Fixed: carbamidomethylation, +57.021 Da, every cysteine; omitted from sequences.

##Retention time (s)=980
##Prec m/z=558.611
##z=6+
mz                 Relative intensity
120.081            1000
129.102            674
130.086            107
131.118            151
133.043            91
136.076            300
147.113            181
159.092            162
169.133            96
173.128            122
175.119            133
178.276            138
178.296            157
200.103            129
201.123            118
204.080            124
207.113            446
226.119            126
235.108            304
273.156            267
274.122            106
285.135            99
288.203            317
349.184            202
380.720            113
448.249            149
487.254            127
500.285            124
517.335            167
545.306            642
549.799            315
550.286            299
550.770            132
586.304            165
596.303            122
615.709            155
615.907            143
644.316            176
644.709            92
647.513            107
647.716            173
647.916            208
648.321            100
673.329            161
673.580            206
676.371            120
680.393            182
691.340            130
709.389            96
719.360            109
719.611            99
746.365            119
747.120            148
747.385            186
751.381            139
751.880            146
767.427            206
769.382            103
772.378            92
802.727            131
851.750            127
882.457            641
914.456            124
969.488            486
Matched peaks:
120.081 → imm F
133.043 → imm C(cam)
175.119 → y1
273.156 → y5 2+
274.122 → b2
349.184 → y3
380.720 → y7 2+
448.249 → y4
545.306 → y5
550.286 → y15 3+
586.304 → b5
751.381 → y14 2+
751.880 → y14 2+ M+1
772.378 → b13-H2O 2+
802.727 → y21 3+
851.750 → y22 3+
Sequence: ICAQLAHFSEEKFHFSDKPQADSKPVSSR (90%)
Mods: only the fixed ones
Calculated monoisotopic mass: 3345.6201 Da
Intensity explained: 30%
Bonds covered: 11 of 28
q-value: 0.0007
Protein match: Bromodomain adjacent to zinc finger domain protein 1A (Baz1a, O88379)
Measured neutral mass: 3345.622 Da
Residues the ladder does not order: I1-C2, A3-L5, A6-H7, S9-H14, S16-D22, S23-K24

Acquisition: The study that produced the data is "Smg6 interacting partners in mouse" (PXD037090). Taxon: Mus musculus. Sample conditions: material: chromatoid body from testis; genotype: control (Smg6 floxed, Ngn3-Cre negative); extract: DDX4 immunoprecipitation (chromatoid body isolation). Proteins were proteolysed with trypsin. Spectra were recorded on LTQ Orbitrap Elite using HCD fragmentation.